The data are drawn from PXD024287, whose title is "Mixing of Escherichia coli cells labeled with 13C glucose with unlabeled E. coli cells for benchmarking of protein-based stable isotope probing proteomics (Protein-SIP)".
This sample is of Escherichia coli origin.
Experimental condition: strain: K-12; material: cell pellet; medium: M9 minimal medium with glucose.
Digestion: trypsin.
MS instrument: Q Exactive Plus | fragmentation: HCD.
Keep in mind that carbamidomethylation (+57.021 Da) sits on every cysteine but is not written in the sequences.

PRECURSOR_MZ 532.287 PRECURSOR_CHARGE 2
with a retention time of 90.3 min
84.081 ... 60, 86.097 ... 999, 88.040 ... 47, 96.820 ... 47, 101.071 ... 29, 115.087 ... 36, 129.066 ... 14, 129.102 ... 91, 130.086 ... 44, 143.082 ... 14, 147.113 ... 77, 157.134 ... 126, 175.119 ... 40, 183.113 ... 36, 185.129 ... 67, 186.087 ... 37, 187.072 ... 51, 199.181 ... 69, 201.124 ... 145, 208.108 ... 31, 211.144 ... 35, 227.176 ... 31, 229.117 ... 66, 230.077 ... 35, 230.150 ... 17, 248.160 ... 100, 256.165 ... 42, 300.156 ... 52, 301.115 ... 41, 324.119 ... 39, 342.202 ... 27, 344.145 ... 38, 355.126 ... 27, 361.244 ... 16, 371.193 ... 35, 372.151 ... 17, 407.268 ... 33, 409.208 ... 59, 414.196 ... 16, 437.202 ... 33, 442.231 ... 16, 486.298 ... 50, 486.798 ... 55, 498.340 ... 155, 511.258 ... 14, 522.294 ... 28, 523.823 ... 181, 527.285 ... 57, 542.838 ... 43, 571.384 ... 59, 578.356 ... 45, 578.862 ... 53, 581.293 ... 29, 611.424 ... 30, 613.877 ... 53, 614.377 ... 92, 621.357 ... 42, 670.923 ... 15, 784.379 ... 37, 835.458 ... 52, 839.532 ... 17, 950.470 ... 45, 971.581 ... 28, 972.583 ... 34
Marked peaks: 84.08 is imm(K-NH3), 86.10 is imm(L/I), 88.04 is imm(D), 129.10 is y1-H2O, 130.09 is y1-NH3, 147.11 is y1, 201.12 is a2, 229.12 is b2, 344.15 is b3, 407.27 is y3, 522.29 is y4, 621.36 is y5, 835.46 is y7, 950.47 is y8
Leading candidate: IDDVVDFLK (confidence 0.99)
Mods: none | Formula: C49H78N10O16 | Bonds covered: 7 of 8 | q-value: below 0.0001 | Precursor neutral mass: 1062.559 Da | Residues whose order the peaks leave open: F7-L8